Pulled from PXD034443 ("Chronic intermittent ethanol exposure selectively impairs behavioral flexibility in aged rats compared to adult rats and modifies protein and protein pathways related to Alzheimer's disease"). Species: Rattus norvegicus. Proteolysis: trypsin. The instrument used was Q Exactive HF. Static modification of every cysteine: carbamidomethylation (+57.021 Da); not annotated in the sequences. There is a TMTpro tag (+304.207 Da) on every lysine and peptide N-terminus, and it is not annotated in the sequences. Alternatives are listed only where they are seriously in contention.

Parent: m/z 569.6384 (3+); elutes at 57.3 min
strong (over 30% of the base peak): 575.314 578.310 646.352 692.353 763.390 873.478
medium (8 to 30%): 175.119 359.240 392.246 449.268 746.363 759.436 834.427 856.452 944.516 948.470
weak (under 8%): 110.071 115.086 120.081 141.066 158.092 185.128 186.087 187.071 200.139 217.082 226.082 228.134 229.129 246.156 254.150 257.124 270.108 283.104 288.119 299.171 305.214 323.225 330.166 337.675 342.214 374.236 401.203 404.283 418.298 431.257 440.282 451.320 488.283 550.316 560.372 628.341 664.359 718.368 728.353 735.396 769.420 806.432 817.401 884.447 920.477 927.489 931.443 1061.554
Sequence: SGENAANIASELAR
Reliability: 0.99
Mods: only the fixed ones
Explained intensity: 92%
Bond coverage: 13 of 13
Precursor neutral mass: 1705.893 Da
Peak identities: y1-NH3 158.092; y1 175.119; IA internal 185.128; NA internal 186.087; GE internal 187.071; NI-CO internal 200.139; SE internal 217.082; NI internal 228.134; y2-NH3 229.129; y2 246.156; NAA internal 257.124; ASE-H2O internal 270.108; ASE internal 288.119; ANI internal 299.171; whole tag 305.214; SEL internal 330.166; y3-NH3 342.214; y3 359.240; b1 392.246; IASE internal 401.203; b2-H2O 431.257; b2 449.268; y4 488.283; a3 550.316; y5 575.314; b3 578.310; y6-H2O 628.341; y6 646.352; a4 664.359; b4 692.353; a5 735.396; b5-NH3 746.363; y7 759.436; b5 763.390; a6 806.432; b6-NH3 817.401; b6 834.427; y8-NH3 856.452; y8 873.478; a7 920.477; y9-NH3 927.489; b7-NH3 931.443; y9 944.516; b7 948.470; b8 1061.554